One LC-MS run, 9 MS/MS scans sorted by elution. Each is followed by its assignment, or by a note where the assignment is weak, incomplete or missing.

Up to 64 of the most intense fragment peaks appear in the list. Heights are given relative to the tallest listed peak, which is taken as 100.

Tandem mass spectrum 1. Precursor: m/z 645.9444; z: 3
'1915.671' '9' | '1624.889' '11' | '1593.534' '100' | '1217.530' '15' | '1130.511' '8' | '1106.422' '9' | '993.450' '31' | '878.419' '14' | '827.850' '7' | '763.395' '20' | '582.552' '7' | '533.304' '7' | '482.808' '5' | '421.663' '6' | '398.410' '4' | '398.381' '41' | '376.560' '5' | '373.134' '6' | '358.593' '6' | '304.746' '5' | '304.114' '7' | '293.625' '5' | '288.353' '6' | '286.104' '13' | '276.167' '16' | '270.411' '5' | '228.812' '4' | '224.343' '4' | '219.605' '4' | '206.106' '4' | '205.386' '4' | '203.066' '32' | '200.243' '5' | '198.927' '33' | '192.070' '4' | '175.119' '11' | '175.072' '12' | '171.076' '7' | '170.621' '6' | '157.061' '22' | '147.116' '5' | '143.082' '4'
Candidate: SDTSGAEASHDDTEKETR 99%
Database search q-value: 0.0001
Species: Schistosoma mansoni
Assigned peaks:
| m/z | ion |
|---|---|
| 175.119 | y1 |
| 276.167 | y2 |
| 533.304 | y4 |
| 763.395 | y6 |
| 878.419 | y7 |
| 993.450 | y8 |
| 1130.511 | y9 |
| 1217.530 | y10 |
| 203.066 | b2 |
| 304.114 | b3 |
| 286.104 | b3-H2O |
| 373.134 | b4-H2O |
| 175.072 | a2 |

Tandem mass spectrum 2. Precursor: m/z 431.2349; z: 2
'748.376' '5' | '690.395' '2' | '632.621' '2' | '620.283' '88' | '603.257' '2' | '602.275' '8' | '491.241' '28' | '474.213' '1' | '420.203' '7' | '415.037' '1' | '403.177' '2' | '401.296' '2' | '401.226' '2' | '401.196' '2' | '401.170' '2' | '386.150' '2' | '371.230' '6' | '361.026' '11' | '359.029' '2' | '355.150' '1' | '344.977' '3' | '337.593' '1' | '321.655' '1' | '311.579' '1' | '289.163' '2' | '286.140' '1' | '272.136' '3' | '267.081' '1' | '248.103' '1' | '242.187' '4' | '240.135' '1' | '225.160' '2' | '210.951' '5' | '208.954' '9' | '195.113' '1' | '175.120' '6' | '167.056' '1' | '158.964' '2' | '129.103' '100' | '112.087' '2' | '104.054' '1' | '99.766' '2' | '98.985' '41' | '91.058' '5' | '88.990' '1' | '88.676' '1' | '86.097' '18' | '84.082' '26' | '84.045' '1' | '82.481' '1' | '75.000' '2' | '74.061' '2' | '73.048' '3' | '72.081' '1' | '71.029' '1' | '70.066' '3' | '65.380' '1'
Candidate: LKEAMNR 99%
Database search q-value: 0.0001
Assigned peaks:
| m/z | ion |
|---|---|
| 175.120 | y1 |
| 289.163 | y2 |
| 420.203 | y3 |
| 491.241 | y4 |
| 620.283 | y5 |
| 748.376 | y6 |
| 242.187 | b2 |
| 371.230 | b3 |
| 272.136 | y2-NH3 |
| 403.177 | y3-NH3 |
| 474.213 | y4-NH3 |
| 602.275 | y5-H2O |
| 603.257 | y5-NH3 |
| 225.160 | b2-NH3 |
| 84.045 | E-H2O immonium |
| 84.082 | K-NH3 immonium |
| 86.097 | L/I immonium |
| 104.054 | M immonium |
| 112.087 | R-NH3 immonium |

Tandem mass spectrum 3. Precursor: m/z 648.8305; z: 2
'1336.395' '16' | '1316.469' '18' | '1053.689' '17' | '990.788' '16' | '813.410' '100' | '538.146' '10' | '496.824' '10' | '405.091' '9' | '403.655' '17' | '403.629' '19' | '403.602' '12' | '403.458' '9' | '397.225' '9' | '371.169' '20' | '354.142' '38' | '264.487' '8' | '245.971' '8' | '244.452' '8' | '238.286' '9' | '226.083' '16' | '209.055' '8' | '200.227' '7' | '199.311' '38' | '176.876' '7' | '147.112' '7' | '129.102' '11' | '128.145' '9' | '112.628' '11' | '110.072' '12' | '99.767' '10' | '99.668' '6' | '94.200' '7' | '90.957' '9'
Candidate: QNQIPTTTHEK 90%
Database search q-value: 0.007
Assigned peaks:
| m/z | ion |
|---|---|
| 147.112 | y1 |
| 813.410 | y7 |
| 371.169 | b3 |
| 129.102 | y1-H2O |
| 226.083 | b2-NH3 |
| 354.142 | b3-NH3 |
| 110.072 | H immonium |

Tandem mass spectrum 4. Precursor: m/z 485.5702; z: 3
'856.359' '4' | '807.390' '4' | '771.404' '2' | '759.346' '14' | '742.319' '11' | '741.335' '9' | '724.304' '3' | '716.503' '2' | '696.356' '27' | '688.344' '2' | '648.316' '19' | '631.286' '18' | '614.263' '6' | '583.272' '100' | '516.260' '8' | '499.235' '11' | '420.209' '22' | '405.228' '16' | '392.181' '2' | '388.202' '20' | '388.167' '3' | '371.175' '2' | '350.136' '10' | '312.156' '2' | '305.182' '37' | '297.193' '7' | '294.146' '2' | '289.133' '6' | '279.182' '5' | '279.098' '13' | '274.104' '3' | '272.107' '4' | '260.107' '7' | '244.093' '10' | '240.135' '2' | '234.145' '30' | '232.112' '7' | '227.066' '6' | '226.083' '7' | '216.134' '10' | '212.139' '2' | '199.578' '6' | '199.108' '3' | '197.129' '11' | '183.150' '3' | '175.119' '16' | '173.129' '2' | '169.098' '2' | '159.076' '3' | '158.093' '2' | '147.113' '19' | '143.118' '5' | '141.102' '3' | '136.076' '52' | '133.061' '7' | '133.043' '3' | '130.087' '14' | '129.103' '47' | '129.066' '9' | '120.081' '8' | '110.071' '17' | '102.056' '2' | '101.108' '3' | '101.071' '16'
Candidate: KC[+57.0215]VQDQIYDASK 99%
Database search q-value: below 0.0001
Species: Schistosoma mansoni
Assigned peaks:
| m/z | ion |
|---|---|
| 147.113 | y1 |
| 234.145 | y2 |
| 305.182 | y3 |
| 420.209 | y4 |
| 583.272 | y5 |
| 696.356 | y6 |
| 289.133 | b2 |
| 388.202 | b3 |
| 516.260 | b4 |
| 631.286 | b5 |
| 759.346 | b6 |
| 129.103 | y1-H2O |
| 130.087 | y1-NH3 |
| 216.134 | y2-H2O |
| 807.390 | y7-NH3 |
| 272.107 | b2-NH3 |
| 371.175 | b3-NH3 |
| 499.235 | b4-NH3 |
| 614.263 | b5-NH3 |
| 741.335 | b6-H2O |
| 742.319 | b6-NH3 |
| 101.108 | a1 |
| 159.076 | AS internal |
| 232.112 | C[+57.0215]V-CO internal |
| 244.093 | QD internal |
| 260.107 | C[+57.0215]V internal |
| 274.104 | DAS internal |
| 279.098 | YD internal |
| 350.136 | YDA internal |
| 388.167 | C[+57.0215]VQ internal |
| 392.181 | IYD internal |
| 101.071 | Q immonium |
| 133.043 | C(cam) immonium |
| 136.076 | Y immonium |

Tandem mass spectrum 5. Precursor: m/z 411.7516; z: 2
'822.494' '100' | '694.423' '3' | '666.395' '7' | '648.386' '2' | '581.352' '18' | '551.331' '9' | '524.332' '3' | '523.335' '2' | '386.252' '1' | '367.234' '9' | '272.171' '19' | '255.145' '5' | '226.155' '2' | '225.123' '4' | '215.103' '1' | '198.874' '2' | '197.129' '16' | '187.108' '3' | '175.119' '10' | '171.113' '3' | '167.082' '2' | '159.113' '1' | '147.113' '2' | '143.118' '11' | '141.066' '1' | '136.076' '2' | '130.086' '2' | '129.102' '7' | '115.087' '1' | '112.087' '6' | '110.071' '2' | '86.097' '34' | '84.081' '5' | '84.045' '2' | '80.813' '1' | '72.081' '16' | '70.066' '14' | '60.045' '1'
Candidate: RPPPISR 75%
Assigned peaks:
| m/z | ion |
|---|---|
| 175.119 | y1 |
| 666.395 | y6 |
| 648.386 | b6 |
| 551.331 | y5-H2O |
| 272.171 | b5-H2O²⁺ |
| 822.494 | parent |
| 60.045 | S immonium |
| 70.066 | P immonium |
| 86.097 | L/I immonium |
| 112.087 | R-NH3 immonium |

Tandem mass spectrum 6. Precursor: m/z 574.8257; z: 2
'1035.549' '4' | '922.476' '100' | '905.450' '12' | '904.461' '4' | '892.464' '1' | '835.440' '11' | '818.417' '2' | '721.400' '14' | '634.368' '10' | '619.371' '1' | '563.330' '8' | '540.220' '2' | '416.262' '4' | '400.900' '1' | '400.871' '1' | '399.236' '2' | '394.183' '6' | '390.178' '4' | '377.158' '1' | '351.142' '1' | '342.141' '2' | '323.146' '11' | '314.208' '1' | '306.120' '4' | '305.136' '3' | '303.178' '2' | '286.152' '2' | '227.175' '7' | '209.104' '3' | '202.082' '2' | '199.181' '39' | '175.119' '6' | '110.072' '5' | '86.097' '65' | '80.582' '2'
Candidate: LISNSAFLQR 99%
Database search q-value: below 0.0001
Assigned peaks:
| m/z | ion |
|---|---|
| 175.119 | y1 |
| 303.178 | y2 |
| 416.262 | y3 |
| 563.330 | y4 |
| 634.368 | y5 |
| 721.400 | y6 |
| 835.440 | y7 |
| 922.476 | y8 |
| 1035.549 | y9 |
| 227.175 | b2 |
| 314.208 | b3 |
| 286.152 | y2-NH3 |
| 399.236 | y3-NH3 |
| 818.417 | y7-NH3 |
| 904.461 | y8-H2O |
| 905.450 | y8-NH3 |
| 199.181 | a2 |
| 202.082 | SN internal |
| 86.097 | L/I immonium |

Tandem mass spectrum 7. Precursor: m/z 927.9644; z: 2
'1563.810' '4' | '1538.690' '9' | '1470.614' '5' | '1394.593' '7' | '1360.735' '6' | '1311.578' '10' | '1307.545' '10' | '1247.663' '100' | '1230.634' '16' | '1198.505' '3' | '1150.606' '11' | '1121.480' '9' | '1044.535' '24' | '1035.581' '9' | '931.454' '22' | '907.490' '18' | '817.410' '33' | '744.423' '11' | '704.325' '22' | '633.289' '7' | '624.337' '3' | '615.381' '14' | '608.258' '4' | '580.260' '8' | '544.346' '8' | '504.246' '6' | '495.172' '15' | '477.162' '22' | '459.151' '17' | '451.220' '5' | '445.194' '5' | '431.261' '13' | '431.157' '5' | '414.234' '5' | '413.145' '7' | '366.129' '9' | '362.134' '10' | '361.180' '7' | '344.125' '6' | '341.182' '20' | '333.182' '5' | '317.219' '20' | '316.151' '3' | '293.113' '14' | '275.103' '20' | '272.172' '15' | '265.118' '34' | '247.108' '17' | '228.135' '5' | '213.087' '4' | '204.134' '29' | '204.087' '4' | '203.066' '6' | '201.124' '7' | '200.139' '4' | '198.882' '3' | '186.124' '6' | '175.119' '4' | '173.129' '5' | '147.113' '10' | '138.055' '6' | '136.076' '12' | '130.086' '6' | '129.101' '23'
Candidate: EYSDLPDKYEALNLGK 99%
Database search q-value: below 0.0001
Assigned peaks:
| m/z | ion |
|---|---|
| 147.113 | y1 |
| 204.134 | y2 |
| 317.219 | y3 |
| 431.261 | y4 |
| 544.346 | y5 |
| 615.381 | y6 |
| 744.423 | y7 |
| 907.490 | y8 |
| 1035.581 | y9 |
| 1150.606 | y10 |
| 1247.663 | y11 |
| 624.337 | y11²⁺ |
| 1360.735 | y12 |
| 293.113 | b2 |
| 495.172 | b4 |
| 608.258 | b5 |
| 1311.578 | b11 |
| 1538.690 | b13 |
| 129.101 | y1-H2O |
| 130.086 | y1-NH3 |
| 186.124 | y2-H2O |
| 414.234 | y4-NH3 |
| 1230.634 | y11-NH3 |
| 275.103 | b2-H2O |
| 362.134 | b3-H2O |
| 477.162 | b4-H2O |
| 704.325 | b12-NH3²⁺ |
| 265.118 | a2 |
| 580.260 | a5 |
| 200.139 | LN-CO internal |
| 203.066 | SD internal |
| 213.087 | PD internal |
| 228.135 | LN internal |
| 316.151 | SDL internal |
| 341.182 | PDK internal |
| 366.129 | YSD internal |
| 504.246 | PDKY internal |
| 633.289 | PDKYE internal |
| 136.076 | Y immonium |

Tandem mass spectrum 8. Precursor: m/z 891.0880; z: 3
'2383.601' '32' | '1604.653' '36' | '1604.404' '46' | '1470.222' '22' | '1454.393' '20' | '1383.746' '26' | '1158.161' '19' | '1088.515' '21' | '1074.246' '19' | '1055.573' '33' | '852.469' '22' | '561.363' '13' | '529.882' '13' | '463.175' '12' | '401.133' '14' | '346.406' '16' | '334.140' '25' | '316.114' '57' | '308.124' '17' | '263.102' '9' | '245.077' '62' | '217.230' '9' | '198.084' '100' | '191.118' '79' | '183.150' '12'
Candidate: AFDEAADEYFESQLHEEVSTLLK 60%
Assigned peaks:
| m/z | ion |
|---|---|
| 561.363 | y5 |
| 1055.573 | y9 |
| 1383.746 | y12 |
| 334.140 | b3 |
| 463.175 | b4 |
| 191.118 | a2 |
| 316.114 | DEA internal |

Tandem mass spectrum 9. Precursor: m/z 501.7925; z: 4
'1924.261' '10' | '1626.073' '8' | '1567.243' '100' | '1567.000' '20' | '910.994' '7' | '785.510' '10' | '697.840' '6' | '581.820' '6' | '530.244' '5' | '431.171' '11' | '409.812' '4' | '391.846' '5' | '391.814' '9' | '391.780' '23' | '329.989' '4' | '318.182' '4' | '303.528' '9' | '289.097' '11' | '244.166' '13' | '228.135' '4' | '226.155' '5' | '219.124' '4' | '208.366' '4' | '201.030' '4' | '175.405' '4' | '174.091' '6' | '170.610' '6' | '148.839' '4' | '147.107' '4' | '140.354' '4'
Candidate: C[+57.0215]GAAAVAGFFKVLNLLKPK 60%
Assigned peaks:
| m/z | ion |
|---|---|
| 244.166 | y2 |
| 289.097 | b3 |
| 431.171 | b5 |
| 530.244 | b6 |
| 226.155 | y2-H2O |

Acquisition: Origin (species): Schistosoma mansoni. Adult worms perfused from mice at 45 days, fixed in RNAlater, microdissected; sonicated, RapiGest denaturation, reduction/alkylation, trypsin digestion; nano-LC-MS/MS DDA on Q Exactive HF, Orbitrap Fusion (CID/HCD) or Q Exactive (geLC). Sample conditions: material: esophageal fragment; time: adult, 45 days after mouse infection. The digest was prepared with trypsin.